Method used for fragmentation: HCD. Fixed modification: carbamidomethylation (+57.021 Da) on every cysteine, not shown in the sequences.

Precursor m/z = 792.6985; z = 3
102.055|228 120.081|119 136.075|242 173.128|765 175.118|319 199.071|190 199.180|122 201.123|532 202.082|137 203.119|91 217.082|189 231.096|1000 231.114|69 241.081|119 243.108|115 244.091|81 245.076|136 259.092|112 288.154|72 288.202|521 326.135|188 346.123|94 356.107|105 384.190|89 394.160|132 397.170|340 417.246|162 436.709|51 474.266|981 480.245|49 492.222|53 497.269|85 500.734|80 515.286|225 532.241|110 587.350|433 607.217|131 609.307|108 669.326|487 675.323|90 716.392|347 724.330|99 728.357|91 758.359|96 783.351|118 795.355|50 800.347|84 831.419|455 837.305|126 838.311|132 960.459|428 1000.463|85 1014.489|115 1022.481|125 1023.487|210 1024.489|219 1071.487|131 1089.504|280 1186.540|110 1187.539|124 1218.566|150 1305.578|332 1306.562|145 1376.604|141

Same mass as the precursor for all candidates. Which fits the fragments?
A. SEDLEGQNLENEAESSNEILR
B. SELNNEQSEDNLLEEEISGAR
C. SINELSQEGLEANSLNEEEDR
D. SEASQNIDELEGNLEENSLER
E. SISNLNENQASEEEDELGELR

Result: E, SISNLNENQASEEEDELGELR. Matched b and y fragment ions: 3 for A, 2 for B, 3 for C, 3 for D and 16 for E.

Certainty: very strong
Peak assignments: Imm-E 102.055, a2 173.128, y1 175.118, internal SE-H2O 199.071, b2 201.123, internal SN 202.082, internal SE 217.082, internal EE-CO 231.096, internal EE-H2O 241.081, internal NQ 243.108, internal NE 244.091, internal ED 245.076, internal EE 259.092, b3 288.154, y2 288.202, internal SEE 346.123, b4-H2O 384.190, y3 417.246, y4 474.266, b5-H2O 497.269, b5 515.286, y5 587.350, y6 716.392, b7 758.359, y7 831.419, y8 960.459, b9 1000.463, y9 1089.504, y11 1305.578, y12 1376.604